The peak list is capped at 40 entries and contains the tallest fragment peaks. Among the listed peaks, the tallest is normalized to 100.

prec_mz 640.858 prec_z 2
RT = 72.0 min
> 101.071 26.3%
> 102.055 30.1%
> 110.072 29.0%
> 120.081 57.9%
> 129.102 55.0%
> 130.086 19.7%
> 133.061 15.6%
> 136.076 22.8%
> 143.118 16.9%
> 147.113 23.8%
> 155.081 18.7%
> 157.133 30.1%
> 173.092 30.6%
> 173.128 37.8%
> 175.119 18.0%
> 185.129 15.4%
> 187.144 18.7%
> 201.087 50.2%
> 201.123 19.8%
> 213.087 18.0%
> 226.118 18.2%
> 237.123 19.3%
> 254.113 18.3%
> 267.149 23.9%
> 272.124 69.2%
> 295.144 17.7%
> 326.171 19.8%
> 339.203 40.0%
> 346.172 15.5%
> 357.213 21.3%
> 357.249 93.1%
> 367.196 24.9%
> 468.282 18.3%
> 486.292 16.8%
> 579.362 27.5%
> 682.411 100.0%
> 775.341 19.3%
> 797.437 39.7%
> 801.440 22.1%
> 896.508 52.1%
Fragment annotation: 102.055 (a1), 129.102 (y1-H2O), 130.086 (y1-NH3), 147.113 (y1), 157.133 (int(AI-CO)), 173.092 (a2), 185.129 (int(AI)), 201.087 (b2), 213.087 (int(DP)), 254.113 (b3-H2O), 272.124 (b3), 326.171 (int(PVE)), 357.249 (y3), 367.196 (b4-H2O), 468.282 (y4-H2O), 486.292 (y4), 682.411 (y6), 797.437 (y7), 896.508 (y8)
Best candidate: EAAIVDPVEPIK - confident, 99%
Modifications: none | Calculated monoisotopic mass: 1279.7024 Da | Intensity explained: 59% | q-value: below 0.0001 | Protein: Hydroxyacylglutathione hydrolase, mitochondrial (LOC127356171, A0A8C4EV95) | Position in protein: 79-90 | Organism: Dicentrarchus labrax | Measured neutral mass: 1279.701 Da

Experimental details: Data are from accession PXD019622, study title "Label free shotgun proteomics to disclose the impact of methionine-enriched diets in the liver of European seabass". The sample derives from Dicentrarchus labrax. The sample: material: liver; time: 85 days of feeding. Protein cleavage by trypsin. For these measurements the instrument was Q Exactive.